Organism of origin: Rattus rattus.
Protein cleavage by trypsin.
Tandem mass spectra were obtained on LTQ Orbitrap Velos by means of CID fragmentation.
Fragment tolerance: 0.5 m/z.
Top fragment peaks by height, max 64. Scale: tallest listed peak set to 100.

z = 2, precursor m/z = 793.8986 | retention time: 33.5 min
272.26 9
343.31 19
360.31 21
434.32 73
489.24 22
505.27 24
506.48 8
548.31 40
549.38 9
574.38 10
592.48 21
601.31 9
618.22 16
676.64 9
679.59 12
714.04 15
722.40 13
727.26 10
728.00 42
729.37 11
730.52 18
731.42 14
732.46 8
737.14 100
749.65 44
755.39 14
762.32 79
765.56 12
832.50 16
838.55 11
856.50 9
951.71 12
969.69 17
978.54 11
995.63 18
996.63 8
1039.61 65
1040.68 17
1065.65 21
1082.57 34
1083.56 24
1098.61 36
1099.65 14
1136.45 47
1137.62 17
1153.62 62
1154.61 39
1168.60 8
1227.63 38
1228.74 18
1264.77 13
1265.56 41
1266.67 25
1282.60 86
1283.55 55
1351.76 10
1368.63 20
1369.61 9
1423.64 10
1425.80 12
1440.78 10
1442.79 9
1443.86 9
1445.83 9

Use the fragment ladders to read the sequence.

Precursor record: m/z 793.8986 | charge 2+ | neutral mass 1585.783 Da.

Reading from the C-terminal end, the y series starts at water plus a proton (19.018):
y ion 360.31: +341.29 = an open gap
y ion 489.24: +128.93 = E
y ion 618.22: +128.98 = E
y ion 731.42: +113.20 = L/I
y ion 832.50: +101.08 = T
y ion 995.63: +163.13 = Y
y ion 1082.57: +86.94 = S
y ion 1153.62: +71.05 = A
End of the y ladder to MH+: 433.17 = E with the terminal +304.21

b series from the N-terminal end, starting value H+ (1.007):
b1 434.32: +433.31 = E with the terminal +304.21
b2 505.27: +70.95 = A
b3 592.48: +87.21 = S
b4 755.39: +162.91 = Y
b5 856.50: +101.11 = T
b6 969.69: +113.19 = L/I
b7 1098.61: +128.92 = E
b8 1227.63: +129.02 = E
From: last b ion; to: whole peptide (MH+ - H2O); difference: 341.15 = an open gap

These steps get as far as [+304.2054]-EASYTLEE<gap 341.29>, leaving the gaps open. L = Leu or Ile.

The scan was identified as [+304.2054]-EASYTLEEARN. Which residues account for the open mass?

The gap of 341.29 is ARN, calculated 341.181.
Whole peptide: calculated 1585.789 Da, measured 1585.783.

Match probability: 99%
Peaks accounted for:
360.31: y3
489.24: y4
618.22: y5
731.42: y6
832.50: y7
995.63: y8
1082.57: y9
1153.62: y10
434.32: b1
505.27: b2
592.48: b3
755.39: b4
856.50: b5
969.69: b6
1098.61: b7
1227.63: b8
728.00: b10^2+
272.26: y2-NH3
343.31: y3-NH3
601.31: y5-NH3
978.54: y8-NH3
574.38: b3-H2O
838.55: b5-H2O
732.46: y6 isotope
996.63: y8 isotope
1083.56: y9 isotope
1099.65: b7 isotope
1154.61: y10 isotope
1228.74: b8 isotope